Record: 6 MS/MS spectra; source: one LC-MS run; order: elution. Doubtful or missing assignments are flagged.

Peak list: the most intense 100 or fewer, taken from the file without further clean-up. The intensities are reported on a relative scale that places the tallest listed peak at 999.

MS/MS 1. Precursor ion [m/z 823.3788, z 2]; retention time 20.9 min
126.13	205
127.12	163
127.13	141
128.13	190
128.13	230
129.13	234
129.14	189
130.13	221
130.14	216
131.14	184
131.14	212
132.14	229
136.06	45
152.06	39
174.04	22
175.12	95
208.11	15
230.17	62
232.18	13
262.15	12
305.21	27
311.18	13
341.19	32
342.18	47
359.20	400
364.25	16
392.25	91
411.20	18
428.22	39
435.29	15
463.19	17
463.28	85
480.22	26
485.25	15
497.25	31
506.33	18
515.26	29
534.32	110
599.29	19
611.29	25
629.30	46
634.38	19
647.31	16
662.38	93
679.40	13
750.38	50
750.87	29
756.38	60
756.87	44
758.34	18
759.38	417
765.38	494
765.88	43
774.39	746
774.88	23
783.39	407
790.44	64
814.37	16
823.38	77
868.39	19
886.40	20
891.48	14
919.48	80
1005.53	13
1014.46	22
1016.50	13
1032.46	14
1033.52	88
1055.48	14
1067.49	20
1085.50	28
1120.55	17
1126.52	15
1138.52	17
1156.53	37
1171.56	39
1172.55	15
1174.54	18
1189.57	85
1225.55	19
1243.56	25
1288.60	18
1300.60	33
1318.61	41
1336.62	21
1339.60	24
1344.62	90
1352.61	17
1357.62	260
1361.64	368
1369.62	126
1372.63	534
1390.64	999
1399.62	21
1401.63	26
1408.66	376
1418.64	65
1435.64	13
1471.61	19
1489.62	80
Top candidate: (tmtpro)-SAAQQENSS(ph)PSR (very high, 99%)
Fragment matches: [(126.13, "reporter ion"), (127.12, "reporter ion"), (127.13, "reporter ion"), (128.13, "reporter ion"), (128.13, "reporter ion"), (129.13, "reporter ion"), (129.14, "reporter ion"), (130.13, "reporter ion"), (130.14, "reporter ion"), (131.14, "reporter ion"), (131.14, "reporter ion"), (132.14, "reporter ion"), (175.12, "y1"), (262.15, "y2"), (305.21, "whole tag"), (341.19, "y3-18"), (342.18, "y3-17"), (359.20, "y3"), (364.25, "a1"), (392.25, "b1"), (428.22, "y4-98"), (435.29, "a2"), (463.28, "b2"), (506.33, "a3"), (515.26, "y5-98"), (534.32, "b3"), (629.30, "y6-98"), (634.38, "a4"), (662.38, "b4"), (758.34, "y7-98"), (774.39, "prec-98^2"), (790.44, "b5"), (814.37, "prec-18^2"), (823.38, "prec^2"), (886.40, "y8-98"), (891.48, "a6"), (919.48, "b6"), (1005.53, "a7"), (1014.46, "y9-98"), (1016.50, "b7-17"), (1033.52, "b7"), (1085.50, "y10-98"), (1120.55, "b8"), (1156.53, "y11-98"), (1189.57, "b9-98")]

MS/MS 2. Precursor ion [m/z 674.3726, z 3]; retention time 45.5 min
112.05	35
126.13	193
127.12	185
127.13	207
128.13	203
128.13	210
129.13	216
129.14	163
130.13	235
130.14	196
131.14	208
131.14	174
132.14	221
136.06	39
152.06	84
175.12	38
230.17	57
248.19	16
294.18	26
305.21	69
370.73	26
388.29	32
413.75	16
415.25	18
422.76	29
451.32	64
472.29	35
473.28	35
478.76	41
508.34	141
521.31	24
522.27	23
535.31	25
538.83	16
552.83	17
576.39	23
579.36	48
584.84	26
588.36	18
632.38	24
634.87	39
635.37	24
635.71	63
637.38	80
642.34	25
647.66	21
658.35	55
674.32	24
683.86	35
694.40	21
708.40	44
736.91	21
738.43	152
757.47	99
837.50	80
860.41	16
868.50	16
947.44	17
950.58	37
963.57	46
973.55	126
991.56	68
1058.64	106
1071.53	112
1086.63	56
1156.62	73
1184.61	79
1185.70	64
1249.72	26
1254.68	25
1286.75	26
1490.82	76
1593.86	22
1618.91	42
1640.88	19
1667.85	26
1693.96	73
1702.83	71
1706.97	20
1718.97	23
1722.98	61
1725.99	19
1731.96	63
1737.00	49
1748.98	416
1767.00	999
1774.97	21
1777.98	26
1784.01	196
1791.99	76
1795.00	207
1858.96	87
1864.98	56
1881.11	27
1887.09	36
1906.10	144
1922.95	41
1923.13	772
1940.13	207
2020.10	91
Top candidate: (tmtpro)-RRAS(ph)SEIVTEGK(tmtpro) (high, 90%); or (tmtpro)-RRASS(ph)EIVTEGK(tmtpro) (very low, 10%)
Positional isomers that this scan does not fully resolve.
Fragment matches, assuming the first: [(126.13, "reporter ion"), (127.12, "reporter ion"), (127.13, "reporter ion"), (128.13, "reporter ion"), (128.13, "reporter ion"), (129.13, "reporter ion"), (129.14, "reporter ion"), (130.13, "reporter ion"), (130.14, "reporter ion"), (131.14, "reporter ion"), (131.14, "reporter ion"), (132.14, "reporter ion"), (305.21, "whole tag"), (422.76, "b5-98^2"), (451.32, "y1"), (508.34, "y2"), (637.38, "y3"), (642.34, "b8^2"), (683.86, "b9-18^2"), (708.40, "b10-98^2"), (736.91, "b11-98^2"), (738.43, "y4"), (757.47, "b4-98"), (837.50, "y5"), (950.58, "y6"), (973.55, "b6-98"), (1071.53, "b6"), (1086.63, "b7-98"), (1156.62, "a7"), (1184.61, "b7"), (1185.70, "b8-98"), (1286.75, "b9-98")]

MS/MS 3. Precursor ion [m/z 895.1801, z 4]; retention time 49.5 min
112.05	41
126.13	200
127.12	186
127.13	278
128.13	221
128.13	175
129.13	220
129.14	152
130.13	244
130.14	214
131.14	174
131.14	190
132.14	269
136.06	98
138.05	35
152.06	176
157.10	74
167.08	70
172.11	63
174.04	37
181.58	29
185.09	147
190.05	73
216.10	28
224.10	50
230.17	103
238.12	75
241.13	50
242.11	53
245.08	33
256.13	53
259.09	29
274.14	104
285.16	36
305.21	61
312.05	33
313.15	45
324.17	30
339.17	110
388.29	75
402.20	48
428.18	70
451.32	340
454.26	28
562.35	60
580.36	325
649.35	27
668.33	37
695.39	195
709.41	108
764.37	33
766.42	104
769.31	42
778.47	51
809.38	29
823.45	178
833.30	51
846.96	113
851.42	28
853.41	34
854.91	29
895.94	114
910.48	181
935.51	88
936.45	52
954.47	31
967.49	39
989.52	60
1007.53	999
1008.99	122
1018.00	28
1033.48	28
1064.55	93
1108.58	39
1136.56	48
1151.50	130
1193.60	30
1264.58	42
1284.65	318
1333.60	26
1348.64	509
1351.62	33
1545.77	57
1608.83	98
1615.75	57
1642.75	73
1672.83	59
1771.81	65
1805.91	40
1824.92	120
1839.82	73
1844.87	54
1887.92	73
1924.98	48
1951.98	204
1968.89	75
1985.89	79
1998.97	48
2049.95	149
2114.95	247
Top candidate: (ac)-M(ox)EEGGRDK(tmtpro)T(ph)PVQSQQPSATTPSGADEK(tmtpro) (very high, 98%)
Fragment matches: [(126.13, "reporter ion"), (127.12, "reporter ion"), (127.13, "reporter ion"), (128.13, "reporter ion"), (128.13, "reporter ion"), (129.13, "reporter ion"), (129.14, "reporter ion"), (130.13, "reporter ion"), (130.14, "reporter ion"), (131.14, "reporter ion"), (131.14, "reporter ion"), (132.14, "reporter ion"), (157.10, "PS-28 internal"), (167.08, "PS-18 internal"), (185.09, "PS internal"), (190.05, "b1"), (216.10, "QS internal"), (224.10, "PSG-18 internal"), (242.11, "PSG internal"), (245.08, "DE internal"), (259.09, "EE internal"), (274.14, "ATT internal"), (305.21, "whole tag"), (313.15, "QPS internal"), (428.18, "PSGAD internal"), (451.32, "y1"), (562.35, "y2-18"), (580.36, "y2"), (668.33, "PVQSQQ internal"), (695.39, "y3"), (766.42, "y4"), (769.31, "b7-64"), (823.45, "y5"), (833.30, "b7"), (910.48, "y6"), (989.52, "y7-18"), (1007.53, "y7"), (1108.58, "y8"), (1348.64, "b9-98"), (1642.75, "b11"), (1672.83, "b12-98"), (1839.82, "b13-18"), (1887.92, "b14-98"), (1985.89, "b14"), (2049.95, "b15-64")]

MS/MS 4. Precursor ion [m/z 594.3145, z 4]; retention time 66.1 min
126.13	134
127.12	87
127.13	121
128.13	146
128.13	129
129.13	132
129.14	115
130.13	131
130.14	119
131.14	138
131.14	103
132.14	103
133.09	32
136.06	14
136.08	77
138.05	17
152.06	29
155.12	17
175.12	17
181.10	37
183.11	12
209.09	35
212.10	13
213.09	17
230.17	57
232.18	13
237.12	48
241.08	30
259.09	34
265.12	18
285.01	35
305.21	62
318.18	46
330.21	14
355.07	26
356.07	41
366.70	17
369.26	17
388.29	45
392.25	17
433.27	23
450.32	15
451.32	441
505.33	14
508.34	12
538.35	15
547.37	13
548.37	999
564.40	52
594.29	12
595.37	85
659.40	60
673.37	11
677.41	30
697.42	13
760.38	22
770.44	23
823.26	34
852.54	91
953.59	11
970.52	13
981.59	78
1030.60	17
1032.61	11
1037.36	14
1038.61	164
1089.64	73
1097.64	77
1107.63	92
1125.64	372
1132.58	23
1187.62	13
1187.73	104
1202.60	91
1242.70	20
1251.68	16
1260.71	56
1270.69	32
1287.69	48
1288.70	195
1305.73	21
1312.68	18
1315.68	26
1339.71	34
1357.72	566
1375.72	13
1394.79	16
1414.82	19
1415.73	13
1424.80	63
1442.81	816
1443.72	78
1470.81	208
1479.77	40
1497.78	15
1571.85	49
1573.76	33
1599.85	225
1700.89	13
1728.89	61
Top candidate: (tmtpro)-K(tmtpro)DEGSYS(ph)LEEPK(tmtpro) (very high, 98%)
Fragment matches: [(126.13, "reporter ion"), (127.12, "reporter ion"), (127.13, "reporter ion"), (128.13, "reporter ion"), (128.13, "reporter ion"), (129.13, "reporter ion"), (129.14, "reporter ion"), (130.13, "reporter ion"), (130.14, "reporter ion"), (131.14, "reporter ion"), (131.14, "reporter ion"), (132.14, "reporter ion"), (136.08, "imm Y"), (241.08, "EE-18 internal"), (259.09, "EE internal"), (305.21, "whole tag"), (330.21, "y3-18^2"), (369.26, "b1^2"), (451.32, "y1"), (548.37, "y2"), (659.40, "y3-18"), (677.41, "y3"), (852.54, "b2"), (953.59, "a3"), (981.59, "b3"), (1038.61, "b4"), (1097.64, "a5"), (1107.63, "b5-18"), (1125.64, "b5"), (1187.62, "prec^2"), (1260.71, "a6"), (1270.69, "b6-18"), (1288.70, "b6"), (1357.72, "b7-98"), (1470.81, "b8-98"), (1599.85, "b9-98"), (1728.89, "b10-98")]

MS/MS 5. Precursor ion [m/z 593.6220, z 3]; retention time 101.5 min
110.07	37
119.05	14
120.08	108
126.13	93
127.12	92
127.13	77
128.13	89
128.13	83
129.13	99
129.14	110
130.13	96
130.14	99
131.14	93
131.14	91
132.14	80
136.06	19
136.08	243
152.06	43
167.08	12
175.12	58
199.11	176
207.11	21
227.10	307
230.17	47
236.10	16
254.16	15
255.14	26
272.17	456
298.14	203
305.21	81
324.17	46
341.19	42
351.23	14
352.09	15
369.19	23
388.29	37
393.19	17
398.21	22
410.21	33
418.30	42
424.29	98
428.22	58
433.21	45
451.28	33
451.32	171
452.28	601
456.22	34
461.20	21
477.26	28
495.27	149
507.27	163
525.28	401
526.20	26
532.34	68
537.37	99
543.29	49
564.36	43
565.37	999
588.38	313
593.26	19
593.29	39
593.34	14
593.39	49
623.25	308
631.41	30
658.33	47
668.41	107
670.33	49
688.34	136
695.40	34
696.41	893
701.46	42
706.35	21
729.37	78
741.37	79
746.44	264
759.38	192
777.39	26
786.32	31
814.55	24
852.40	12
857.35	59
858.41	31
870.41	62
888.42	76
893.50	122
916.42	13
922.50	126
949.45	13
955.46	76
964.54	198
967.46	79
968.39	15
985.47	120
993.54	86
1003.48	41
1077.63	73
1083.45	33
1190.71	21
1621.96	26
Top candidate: (tmtpro)-FLMPEAYPSS(ph)PR (very high, 98%)
Fragment matches: [(120.08, "imm F"), (126.13, "reporter ion"), (127.12, "reporter ion"), (127.13, "reporter ion"), (128.13, "reporter ion"), (128.13, "reporter ion"), (129.13, "reporter ion"), (129.14, "reporter ion"), (130.13, "reporter ion"), (130.14, "reporter ion"), (131.14, "reporter ion"), (131.14, "reporter ion"), (132.14, "reporter ion"), (136.08, "imm Y"), (175.12, "y1"), (199.11, "PE-28 internal"), (227.10, "PE internal"), (254.16, "y2-18"), (255.14, "y2-17"), (272.17, "y2"), (298.14, "PEA internal"), (305.21, "whole tag"), (341.19, "y3-98"), (352.09, "PSS(ph) internal"), (424.29, "a1"), (428.22, "y4-98"), (452.28, "b1"), (461.20, "PEAY internal"), (525.28, "y5-98"), (526.20, "y4"), (537.37, "a2"), (565.37, "b2"), (623.25, "y5"), (668.41, "a3"), (688.34, "y6-98"), (696.41, "b3"), (759.38, "y7-98"), (786.32, "y6"), (857.35, "y7"), (888.42, "y8-98"), (922.50, "b5"), (968.39, "y8-18"), (985.47, "y9-98"), (993.54, "b6"), (1083.45, "y9")]

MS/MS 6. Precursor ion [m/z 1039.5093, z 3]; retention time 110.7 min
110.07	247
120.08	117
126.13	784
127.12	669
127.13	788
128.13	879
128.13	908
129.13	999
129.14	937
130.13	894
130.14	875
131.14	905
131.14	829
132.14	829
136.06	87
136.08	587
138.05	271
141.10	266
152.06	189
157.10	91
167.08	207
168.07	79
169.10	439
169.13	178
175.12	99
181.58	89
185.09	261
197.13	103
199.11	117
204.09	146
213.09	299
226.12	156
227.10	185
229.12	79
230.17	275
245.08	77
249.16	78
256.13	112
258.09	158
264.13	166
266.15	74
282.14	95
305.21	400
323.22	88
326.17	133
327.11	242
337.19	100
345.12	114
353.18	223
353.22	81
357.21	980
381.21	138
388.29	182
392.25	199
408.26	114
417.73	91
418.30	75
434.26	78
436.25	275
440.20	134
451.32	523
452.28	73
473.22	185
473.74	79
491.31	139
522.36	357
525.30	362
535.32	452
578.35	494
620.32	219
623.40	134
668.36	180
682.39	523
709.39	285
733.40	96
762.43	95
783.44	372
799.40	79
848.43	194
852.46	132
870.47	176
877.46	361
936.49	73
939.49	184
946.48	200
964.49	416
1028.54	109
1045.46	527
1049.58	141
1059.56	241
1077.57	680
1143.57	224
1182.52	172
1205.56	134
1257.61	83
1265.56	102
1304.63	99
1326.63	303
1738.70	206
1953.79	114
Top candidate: (tmtpro)-SVSPSDSLPC(cam)SLAGSPTPS(ph)PVPSPAPAGL (very low, 35%); or (tmtpro)-SVSPSDSLPC(cam)SLAGS(ph)PTPSPVPSPAPAGL (very low, 30%); or (tmtpro)-SVSPSDSLPC(cam)SLAGSPT(ph)PSPVPSPAPAGL (very low, 15%); or (tmtpro)-SVSPSDSLPC(cam)S(ph)LAGSPTPSPVPSPAPAGL (very low, 10%)
Positional isomers that this scan does not fully resolve.
Fragment matches, assuming the first: [(126.13, "reporter ion"), (127.12, "reporter ion"), (127.13, "reporter ion"), (128.13, "reporter ion"), (128.13, "reporter ion"), (129.13, "reporter ion"), (129.14, "reporter ion"), (130.13, "reporter ion"), (130.14, "reporter ion"), (131.14, "reporter ion"), (131.14, "reporter ion"), (132.14, "reporter ion"), (226.12, "PAG internal"), (256.13, "SPA internal"), (264.13, "PSP-18 internal"), (266.15, "PAP internal"), (282.14, "PSP internal"), (305.21, "whole tag"), (327.11, "PC(cam)S-18 internal"), (337.19, "PAPA internal"), (345.12, "PC(cam)S internal"), (353.18, "PSPA internal"), (357.21, "y4"), (381.21, "PVPS internal"), (392.25, "b1"), (491.31, "b2"), (525.30, "y6"), (578.35, "b3"), (709.39, "y8"), (762.43, "b5"), (877.46, "b6"), (936.49, "a7"), (946.48, "b7-18"), (964.49, "b7"), (1049.58, "a8"), (1059.56, "b8-18"), (1077.57, "b8")]

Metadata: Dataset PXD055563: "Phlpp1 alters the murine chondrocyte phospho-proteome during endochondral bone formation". The sample under study is from Mus musculus. The sample: material: chondrocytes; extract: phosphopeptide enriched (Fe-NTA); fraction: 07. enzyme=trypsin. Note that the instrument was Orbitrap Fusion Lumos.